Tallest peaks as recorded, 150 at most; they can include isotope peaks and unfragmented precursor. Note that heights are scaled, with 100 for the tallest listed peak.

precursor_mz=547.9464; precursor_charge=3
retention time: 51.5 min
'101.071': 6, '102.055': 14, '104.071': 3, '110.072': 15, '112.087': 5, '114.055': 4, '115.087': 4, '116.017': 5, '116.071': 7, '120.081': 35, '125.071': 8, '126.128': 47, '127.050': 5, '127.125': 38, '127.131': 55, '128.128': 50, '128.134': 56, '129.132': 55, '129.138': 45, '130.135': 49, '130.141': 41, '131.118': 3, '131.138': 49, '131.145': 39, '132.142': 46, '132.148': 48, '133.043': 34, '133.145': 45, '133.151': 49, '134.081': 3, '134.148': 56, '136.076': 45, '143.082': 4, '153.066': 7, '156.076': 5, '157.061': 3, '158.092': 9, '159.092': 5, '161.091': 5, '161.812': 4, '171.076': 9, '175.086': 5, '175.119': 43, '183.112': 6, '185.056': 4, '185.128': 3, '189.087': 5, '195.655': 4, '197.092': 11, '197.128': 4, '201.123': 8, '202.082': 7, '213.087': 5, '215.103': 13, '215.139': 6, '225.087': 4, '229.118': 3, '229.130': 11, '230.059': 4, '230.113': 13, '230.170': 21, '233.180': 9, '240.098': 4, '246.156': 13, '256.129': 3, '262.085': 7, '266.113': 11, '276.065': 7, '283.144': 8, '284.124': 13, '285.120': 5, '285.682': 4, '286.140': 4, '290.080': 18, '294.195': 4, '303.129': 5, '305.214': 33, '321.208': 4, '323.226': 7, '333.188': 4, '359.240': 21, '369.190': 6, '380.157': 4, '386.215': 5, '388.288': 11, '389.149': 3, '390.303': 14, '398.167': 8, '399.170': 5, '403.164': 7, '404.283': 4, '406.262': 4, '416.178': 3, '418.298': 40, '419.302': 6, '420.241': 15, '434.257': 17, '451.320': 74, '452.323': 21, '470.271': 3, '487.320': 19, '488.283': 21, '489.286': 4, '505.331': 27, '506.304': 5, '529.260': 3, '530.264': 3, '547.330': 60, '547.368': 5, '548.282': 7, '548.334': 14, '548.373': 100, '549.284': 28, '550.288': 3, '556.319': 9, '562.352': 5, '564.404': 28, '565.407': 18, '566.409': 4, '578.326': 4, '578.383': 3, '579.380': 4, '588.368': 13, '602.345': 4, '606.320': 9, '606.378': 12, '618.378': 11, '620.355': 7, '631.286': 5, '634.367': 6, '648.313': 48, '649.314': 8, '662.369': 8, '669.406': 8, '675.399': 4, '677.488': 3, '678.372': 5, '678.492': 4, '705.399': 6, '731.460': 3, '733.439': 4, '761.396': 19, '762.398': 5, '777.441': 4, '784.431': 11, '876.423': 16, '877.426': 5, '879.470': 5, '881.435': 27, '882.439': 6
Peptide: (tmtpro)-LSTC(cam)DLC(cam)EIAR
Conf.: 99%
Also possible: none
Mods: a TMTpro tag on the N-terminus, carbamidomethylation on C4 and carbamidomethylation on C7
Monoisotopic mass: 1640.8187 Da
Mass error: -0.8 ppm
Explained intensity: 56%
Cleavages seen: 10 of 10
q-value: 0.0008
Protein match: AMP deaminase 3 (AMPD3, Q01432)
Location: 688-698
Peak identities: 102.055 immonium E | 112.087 immonium R-NH3 | 126.128 reporter ion | 127.125 reporter ion | 127.131 reporter ion | 128.128 reporter ion | 128.134 reporter ion | 129.132 reporter ion | 129.138 reporter ion | 130.135 reporter ion | 130.141 reporter ion | 131.138 reporter ion | 131.145 reporter ion | 132.142 reporter ion | 132.148 reporter ion | 133.043 immonium C(cam) | 133.145 reporter ion | 133.151 reporter ion | 134.148 reporter ion | 158.092 y1-NH3 | 175.119 y1 | 229.130 y2-NH3 | 246.156 y2 | 305.214 intact tag | 359.240 y3 | 389.149 internal-C(cam)DL | 390.303 a1 | 403.164 internal-LC(cam)E | 418.298 b1 | 419.302 b1 isotope | 470.271 y4-H2O | 487.320 b2-H2O | 488.283 y4 | 489.286 y4 isotope | 505.331 b2 | 578.383 a3 | 588.368 b3-H2O | 606.378 b3 | 631.286 y5-NH3 | 648.313 y5 | 649.314 y5 isotope | 761.396 y6 | 762.398 y6 isotope | 876.423 y7 | 877.426 y7 isotope | 881.435 b5 | 882.439 b5 isotope

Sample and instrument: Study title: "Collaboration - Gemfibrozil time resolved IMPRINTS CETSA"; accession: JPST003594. organism=Homo sapiens. Conditions of this sample: strain: PC3; fraction: 7. The sample was digested using trypsin. The instrument was Q Exactive, and the fragmentation method was HCD.